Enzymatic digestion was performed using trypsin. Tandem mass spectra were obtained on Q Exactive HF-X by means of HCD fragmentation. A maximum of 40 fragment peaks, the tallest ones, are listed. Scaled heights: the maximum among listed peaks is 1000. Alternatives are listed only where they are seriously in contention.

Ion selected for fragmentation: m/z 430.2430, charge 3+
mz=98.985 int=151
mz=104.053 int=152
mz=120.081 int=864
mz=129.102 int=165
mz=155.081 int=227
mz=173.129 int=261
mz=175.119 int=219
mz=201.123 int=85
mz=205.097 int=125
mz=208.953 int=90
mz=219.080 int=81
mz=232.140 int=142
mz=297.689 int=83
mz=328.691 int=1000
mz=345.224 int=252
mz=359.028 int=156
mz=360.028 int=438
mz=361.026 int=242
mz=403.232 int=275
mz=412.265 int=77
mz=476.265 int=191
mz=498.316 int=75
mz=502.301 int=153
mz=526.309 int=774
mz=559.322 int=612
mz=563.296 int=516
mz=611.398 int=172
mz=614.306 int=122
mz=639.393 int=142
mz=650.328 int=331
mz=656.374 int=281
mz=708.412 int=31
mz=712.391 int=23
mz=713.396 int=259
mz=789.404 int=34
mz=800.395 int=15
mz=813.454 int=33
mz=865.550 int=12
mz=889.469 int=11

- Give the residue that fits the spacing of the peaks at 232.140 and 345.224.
  A difference of 113.084 is observed; it matches leucine or isoleucine (L/I), residue mass 113.084.

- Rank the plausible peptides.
  - GRVVNISSMLGR 99%

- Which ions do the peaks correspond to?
  175.119 is y1, 232.140 is y2, 345.224 is y3, 476.265 is y4, 563.296 is y5, 650.328 is y6, 412.265 is b4, 526.309 is b5, 639.393 is b6, 813.454 is b8, 708.412 is b7-H2O, 498.316 is a5, 611.398 is a6, 104.053 is Imm-M

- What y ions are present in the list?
  y1, y2, y3, y4, y5 and y6.

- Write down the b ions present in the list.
  b4, b5, b6 and b8.

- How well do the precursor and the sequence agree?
  Using the theoretical m/z of 430.2433, one obtains an error of -0.8 ppm.